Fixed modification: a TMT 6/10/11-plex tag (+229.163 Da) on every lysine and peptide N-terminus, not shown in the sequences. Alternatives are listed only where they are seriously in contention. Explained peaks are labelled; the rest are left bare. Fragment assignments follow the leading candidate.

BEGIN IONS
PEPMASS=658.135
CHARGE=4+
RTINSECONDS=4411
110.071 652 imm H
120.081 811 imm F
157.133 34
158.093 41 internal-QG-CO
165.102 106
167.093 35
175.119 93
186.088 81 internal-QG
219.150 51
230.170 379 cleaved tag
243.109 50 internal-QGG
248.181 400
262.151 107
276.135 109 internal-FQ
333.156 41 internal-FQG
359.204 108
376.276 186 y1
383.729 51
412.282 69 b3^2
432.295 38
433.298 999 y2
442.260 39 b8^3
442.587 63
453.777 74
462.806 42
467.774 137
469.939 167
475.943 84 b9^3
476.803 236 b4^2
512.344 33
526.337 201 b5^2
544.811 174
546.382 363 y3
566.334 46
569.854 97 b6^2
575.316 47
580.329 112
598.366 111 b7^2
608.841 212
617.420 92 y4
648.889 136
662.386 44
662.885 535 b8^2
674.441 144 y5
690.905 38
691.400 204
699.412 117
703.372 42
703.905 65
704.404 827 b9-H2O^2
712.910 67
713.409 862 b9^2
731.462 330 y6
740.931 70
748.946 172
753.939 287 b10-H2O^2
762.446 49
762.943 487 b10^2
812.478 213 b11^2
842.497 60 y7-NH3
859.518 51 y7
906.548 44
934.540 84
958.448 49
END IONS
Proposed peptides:
1) VKHEVSGETVVFQGGALGK (0.90)
Calculated monoisotopic mass: 2628.5208 Da
Explained intensity: 72%
Protein match: Proteasome adapter and scaffold protein ECM29 (ECPAS, Q5VYK3)
Residues: 1038-1056
Species: Homo sapiens
Order not fixed by the main ion series: V1-H3

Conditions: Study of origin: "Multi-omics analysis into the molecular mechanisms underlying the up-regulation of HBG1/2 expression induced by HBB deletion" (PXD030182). The analysed material came from Homo sapiens. The study asks how homozygous knockout of HBB in the human erythroid progenitor cell line HUDEP2 leads to up-regulation of HBG1/2 (fetal globin). Wild-type and HBB-knockout cells (three biological replicates each) were compared by ATAC-seq, RNA-seq, TMT-labelled proteomics and TiO2-enriched phosphoproteomics. The sample: strain: HUDEP2; material: cells; mixed conditions: wild type and HBB knockout. Digestion of the proteins employed trypsin. Mass spectrometer LTQ Orbitrap, fragmentation HCD.